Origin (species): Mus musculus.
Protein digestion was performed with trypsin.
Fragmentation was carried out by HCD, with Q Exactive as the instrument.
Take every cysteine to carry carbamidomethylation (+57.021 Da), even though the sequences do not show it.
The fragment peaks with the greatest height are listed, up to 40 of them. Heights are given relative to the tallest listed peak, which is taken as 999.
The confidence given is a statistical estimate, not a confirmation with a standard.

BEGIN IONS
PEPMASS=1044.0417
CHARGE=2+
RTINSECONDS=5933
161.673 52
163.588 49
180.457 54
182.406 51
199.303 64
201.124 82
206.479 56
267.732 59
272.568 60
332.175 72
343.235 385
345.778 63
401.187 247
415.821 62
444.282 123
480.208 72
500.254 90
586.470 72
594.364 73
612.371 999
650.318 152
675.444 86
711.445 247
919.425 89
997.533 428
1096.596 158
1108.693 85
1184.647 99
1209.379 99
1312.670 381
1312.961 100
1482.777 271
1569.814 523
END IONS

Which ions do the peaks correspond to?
{"y3": 343.235, "y4": 444.282, "y6": 612.371, "y7": 711.445, "y10": 997.533, "y11": 1096.596, "y13": 1312.670, "y15": 1482.777, "y16": 1569.814, "b2": 201.124, "y6-18": 594.364, "b4-18": 401.187, "b5-18": 500.254}

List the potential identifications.
#1 SLMSVSGIESVNGDVPATPVK - very strong

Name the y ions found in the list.
y3, y4, y6, y7, y10, y11, y13, y15 and y16.

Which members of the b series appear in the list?
b2.